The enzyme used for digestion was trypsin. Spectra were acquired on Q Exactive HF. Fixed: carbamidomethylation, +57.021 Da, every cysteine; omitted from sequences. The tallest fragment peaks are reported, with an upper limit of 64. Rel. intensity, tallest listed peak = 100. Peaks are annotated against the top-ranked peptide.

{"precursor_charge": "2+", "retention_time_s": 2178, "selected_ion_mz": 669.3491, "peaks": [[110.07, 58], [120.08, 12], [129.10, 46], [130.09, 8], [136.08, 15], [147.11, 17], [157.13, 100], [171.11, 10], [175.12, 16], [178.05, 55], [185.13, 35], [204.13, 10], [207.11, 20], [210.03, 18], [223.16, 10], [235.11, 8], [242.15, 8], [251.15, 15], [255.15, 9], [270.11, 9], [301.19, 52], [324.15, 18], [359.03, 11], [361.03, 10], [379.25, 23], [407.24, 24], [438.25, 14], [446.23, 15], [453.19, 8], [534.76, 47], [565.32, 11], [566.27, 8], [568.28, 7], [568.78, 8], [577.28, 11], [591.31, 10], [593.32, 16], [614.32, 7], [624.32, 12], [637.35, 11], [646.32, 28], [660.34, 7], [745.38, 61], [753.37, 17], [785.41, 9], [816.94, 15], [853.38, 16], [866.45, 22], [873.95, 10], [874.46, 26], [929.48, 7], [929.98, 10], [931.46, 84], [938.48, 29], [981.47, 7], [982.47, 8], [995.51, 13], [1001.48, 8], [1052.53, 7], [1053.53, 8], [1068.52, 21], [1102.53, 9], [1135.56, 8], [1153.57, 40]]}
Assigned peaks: 147.11 -> y1 +K; 204.13 -> y2 +G; 301.19 -> y3 +P; 438.25 -> y4 +H; 624.32 -> y5 +W; 753.37 -> y6 +E; 866.45 -> y7 +I; 1153.57 -> y10 +GTE; 577.28 -> y10^2+; 185.13 -> b2 +AI; 242.15 -> b3 +G; 129.10 -> y1-H2O; 130.09 -> y1-NH3; 1135.56 -> y10-H2O; 568.28 -> y10-H2O^2+; 157.13 -> a2; 660.34 -> prec-H2O^2+; 453.19 -> EWH internal; 566.27 -> IEWH internal; 110.07 -> imm H; 568.78 -> y10-H2O^2+ isotope
Peptide call: AIGTEIEWHPGK
Confidence: 99%
Mods: none | Molecular formula: C61H92N16O18 | Error: +4.6 ppm | Matched intensity: 39% | Cleavages seen: 9 of 11 | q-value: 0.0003 | Observed mass: 1336.684 Da | Stretches of unproven order: A1-I2, T4-E5